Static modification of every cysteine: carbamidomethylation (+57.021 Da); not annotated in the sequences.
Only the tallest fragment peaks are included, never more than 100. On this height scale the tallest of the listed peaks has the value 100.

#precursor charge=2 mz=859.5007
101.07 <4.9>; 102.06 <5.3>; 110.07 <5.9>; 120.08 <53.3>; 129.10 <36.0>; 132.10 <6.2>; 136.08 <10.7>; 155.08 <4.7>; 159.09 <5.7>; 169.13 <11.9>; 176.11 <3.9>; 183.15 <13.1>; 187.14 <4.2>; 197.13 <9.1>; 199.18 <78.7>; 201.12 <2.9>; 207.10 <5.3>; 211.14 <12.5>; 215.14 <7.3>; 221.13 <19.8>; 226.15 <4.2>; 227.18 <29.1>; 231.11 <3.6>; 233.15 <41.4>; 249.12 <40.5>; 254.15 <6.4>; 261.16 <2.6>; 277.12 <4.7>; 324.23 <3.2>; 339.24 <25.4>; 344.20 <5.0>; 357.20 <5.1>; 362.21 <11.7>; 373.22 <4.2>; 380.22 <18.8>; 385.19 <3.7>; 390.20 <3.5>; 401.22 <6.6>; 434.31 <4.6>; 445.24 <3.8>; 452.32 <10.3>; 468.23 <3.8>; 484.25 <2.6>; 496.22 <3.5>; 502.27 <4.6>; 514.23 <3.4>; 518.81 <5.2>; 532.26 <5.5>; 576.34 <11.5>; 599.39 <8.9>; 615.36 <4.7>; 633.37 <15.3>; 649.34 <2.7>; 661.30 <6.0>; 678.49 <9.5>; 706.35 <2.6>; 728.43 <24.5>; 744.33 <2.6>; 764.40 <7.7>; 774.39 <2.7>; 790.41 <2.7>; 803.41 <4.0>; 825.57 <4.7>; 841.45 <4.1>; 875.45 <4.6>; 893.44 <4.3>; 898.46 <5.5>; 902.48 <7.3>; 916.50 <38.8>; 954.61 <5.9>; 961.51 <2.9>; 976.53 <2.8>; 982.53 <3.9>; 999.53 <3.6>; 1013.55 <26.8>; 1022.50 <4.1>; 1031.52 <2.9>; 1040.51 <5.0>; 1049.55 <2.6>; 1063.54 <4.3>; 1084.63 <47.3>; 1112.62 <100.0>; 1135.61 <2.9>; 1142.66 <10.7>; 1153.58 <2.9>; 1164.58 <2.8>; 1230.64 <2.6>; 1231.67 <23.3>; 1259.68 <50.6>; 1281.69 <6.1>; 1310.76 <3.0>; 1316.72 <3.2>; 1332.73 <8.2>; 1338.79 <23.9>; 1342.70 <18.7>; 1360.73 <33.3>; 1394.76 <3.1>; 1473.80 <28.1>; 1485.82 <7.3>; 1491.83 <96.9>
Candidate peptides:
- LIPLKIFEMGPVFTL (confidence 99%)
Formula: C85H136N16O19S
Calculated mass: 1716.9888 Da
Error: -1.2 ppm
Share of listed intensity explained: 46%
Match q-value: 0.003
Precursor neutral mass: 1716.987 Da
Marked peaks:
ion	m/z
y1	132.10
y2	233.15
y3	380.22
y5	576.34
y6	633.37
y7	764.40
y8	893.44
y9	1040.51
y10	1153.58
y11	1281.69
y12	1394.76
y13	1491.83
b2	227.18
b3	324.23
b6	678.49
b7	825.57
b8	954.61
b10	1142.66
b12	1338.79
y2-H2O	215.14
y3-H2O	362.21
y9-H2O	1022.50
y13-H2O	1473.80
a2	199.18
internal GPV	254.15
internal PLK	339.24
internal PVF	344.20
internal MGPV	385.19
internal IFE	390.20
internal GPVF	401.22
internal PVFT	445.24
internal IPLK	452.32
internal PLKIF	599.39
internal PLKIFE	728.43
immonium E	102.06
immonium F	120.08

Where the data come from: This one is from Homo sapiens. Sample details: material: jejunum biopsy tissue; extract: peptides, guanidine HCl homogenate, acetonitrile precipitation, HLB solid phase extraction, reduced and alkylated. There was no protease digestion in this experiment. Spectra from Q Exactive.